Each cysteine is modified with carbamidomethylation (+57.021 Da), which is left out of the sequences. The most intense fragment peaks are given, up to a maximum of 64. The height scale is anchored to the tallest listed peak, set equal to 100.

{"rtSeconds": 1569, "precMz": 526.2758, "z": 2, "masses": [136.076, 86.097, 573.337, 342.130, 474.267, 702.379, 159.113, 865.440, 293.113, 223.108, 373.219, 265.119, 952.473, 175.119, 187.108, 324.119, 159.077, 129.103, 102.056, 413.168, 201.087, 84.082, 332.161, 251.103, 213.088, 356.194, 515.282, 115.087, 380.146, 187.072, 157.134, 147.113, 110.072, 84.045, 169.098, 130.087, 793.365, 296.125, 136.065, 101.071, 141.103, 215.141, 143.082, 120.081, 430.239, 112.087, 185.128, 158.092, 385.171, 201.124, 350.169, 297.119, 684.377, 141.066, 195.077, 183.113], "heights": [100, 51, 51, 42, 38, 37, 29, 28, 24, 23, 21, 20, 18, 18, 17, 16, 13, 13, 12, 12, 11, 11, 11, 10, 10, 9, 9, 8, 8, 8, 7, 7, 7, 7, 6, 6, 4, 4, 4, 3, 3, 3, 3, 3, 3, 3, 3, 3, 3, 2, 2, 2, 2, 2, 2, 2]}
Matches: {"VSYEVTPTR": "99%"}
Molecular formula: C46H74N12O16; Precursor mass error: +2.3 ppm; Explained intensity: 64%; Backbone bonds with an ion: 7 of 8; Source protein: DNA-directed RNA polymerase subunit alpha (rpoA, A1B052); Position in protein: 182-190
Fragment ions: [(84.045, "E-H2O immonium"), (102.056, "E immonium"), (112.087, "R-NH3 immonium"), (136.076, "Y immonium"), (158.092, "y1-NH3"), (159.113, "a2"), (169.098, "b2-H2O"), (175.119, "y1"), (183.113, "int(VT-H2O)"), (187.108, "b2"), (201.124, "int(VT)"), (223.108, "int(SY-CO)"), (251.103, "int(SY)"), (265.119, "int(YE-CO)"), (293.113, "int(YE)"), (332.161, "b3-H2O"), (350.169, "b3"), (356.194, "y3-NH3"), (373.219, "y3"), (380.146, "int(SYE)"), (474.267, "y4"), (573.337, "y5"), (702.379, "y6"), (865.440, "y7"), (952.473, "y8")]

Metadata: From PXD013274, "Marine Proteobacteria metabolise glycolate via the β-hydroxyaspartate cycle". The sample is from Paracoccus denitrificans PD1222. Sample conditions: strain: PD1222; material: cells; time: mid-exponential phase; extract: SDS lysate, tryptic peptides (SP3). Cleaved with trypsin. Instrument of acquisition: Q Exactive.